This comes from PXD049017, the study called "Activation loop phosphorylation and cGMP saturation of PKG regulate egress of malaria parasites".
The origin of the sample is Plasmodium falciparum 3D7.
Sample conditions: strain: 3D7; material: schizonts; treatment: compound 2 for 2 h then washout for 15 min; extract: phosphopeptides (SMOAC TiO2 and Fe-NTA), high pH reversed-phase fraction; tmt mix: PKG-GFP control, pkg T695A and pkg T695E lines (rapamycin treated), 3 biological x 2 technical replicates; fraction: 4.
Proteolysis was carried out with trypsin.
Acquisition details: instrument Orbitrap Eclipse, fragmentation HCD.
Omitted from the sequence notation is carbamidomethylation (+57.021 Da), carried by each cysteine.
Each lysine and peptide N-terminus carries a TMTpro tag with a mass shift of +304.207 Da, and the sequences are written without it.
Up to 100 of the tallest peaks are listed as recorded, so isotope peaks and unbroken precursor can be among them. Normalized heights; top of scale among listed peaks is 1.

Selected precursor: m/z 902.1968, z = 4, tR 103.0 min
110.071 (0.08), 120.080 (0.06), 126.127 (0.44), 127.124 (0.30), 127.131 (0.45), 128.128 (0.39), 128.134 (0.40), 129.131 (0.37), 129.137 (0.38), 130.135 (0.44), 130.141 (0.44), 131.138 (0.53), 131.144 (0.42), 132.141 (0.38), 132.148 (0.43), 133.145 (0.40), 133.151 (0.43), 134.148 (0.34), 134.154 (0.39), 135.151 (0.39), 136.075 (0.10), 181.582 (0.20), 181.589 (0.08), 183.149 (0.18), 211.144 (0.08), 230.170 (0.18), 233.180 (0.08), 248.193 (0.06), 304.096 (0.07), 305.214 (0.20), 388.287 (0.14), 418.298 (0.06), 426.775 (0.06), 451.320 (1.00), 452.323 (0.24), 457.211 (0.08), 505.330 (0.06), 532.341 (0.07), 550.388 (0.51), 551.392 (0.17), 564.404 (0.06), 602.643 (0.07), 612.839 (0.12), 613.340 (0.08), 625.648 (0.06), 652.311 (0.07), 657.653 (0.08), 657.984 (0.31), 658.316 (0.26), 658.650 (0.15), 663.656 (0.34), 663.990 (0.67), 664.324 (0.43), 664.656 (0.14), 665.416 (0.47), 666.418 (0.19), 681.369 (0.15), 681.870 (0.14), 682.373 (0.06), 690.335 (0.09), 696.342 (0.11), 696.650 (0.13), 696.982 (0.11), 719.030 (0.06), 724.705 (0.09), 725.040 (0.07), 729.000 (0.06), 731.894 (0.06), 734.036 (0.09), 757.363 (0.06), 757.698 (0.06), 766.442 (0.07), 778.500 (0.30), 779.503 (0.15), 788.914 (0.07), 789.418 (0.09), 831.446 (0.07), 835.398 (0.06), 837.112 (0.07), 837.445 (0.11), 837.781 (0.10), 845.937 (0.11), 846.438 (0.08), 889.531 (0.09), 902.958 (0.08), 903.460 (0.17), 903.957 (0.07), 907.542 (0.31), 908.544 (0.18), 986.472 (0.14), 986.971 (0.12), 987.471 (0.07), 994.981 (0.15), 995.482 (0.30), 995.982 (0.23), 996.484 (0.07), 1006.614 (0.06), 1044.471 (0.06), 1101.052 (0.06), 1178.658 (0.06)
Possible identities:
* KDNEEHTNNNS[Phospho]DPIMDGVELDVK (99%)
PTMs: phosphorylation on S11
Molecular formula: C130[13C]21H245N34[15N]6O56PS
Monoisotopic mass: 3604.7538 Da
Error: +1.2 ppm
Matched intensity: 69%
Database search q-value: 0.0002
Protein: histone acetyltransferase (PF3D7_0823300, Q8IB67)
Position in protein: 788-810
Protein's organism: Plasmodium falciparum
Observed mass: 3604.758 Da
Fragment ions:
110.071,imm H
126.127,tag reporter
127.124,tag reporter
127.131,tag reporter
128.128,tag reporter
128.134,tag reporter
129.131,tag reporter
129.137,tag reporter
130.135,tag reporter
130.141,tag reporter
131.138,tag reporter
131.144,tag reporter
132.141,tag reporter
132.148,tag reporter
133.145,tag reporter
133.151,tag reporter
134.148,tag reporter
134.154,tag reporter
135.151,tag reporter
183.149,int. PI-28
211.144,int. PI
304.096,int. MDG
305.214,whole tag
426.775,b2^2+
451.320,y1
452.323,y1 13C
457.211,int. DPIM
550.388,y2
551.392,y2 13C
612.839,b5^2+
613.340,b5^2+ 13C
665.416,y3
666.418,y3 13C
681.369,b6^2+
681.870,b6^2+ 13C
682.373,b6^2+ 13C2
731.894,b7^2+
778.500,y4
779.503,y4 13C
788.914,b8^2+
789.418,b8^2+ 13C
845.937,b9^2+
846.438,b9^2+ 13C
889.531,y5-18
907.542,y5
908.544,y5 13C
994.981,b12-98^2+
995.482,b12-98^2+ 13C
995.982,b12-98^2+ 13C2
996.484,b12-98^2+ 13C3
1006.614,y6
1178.658,y8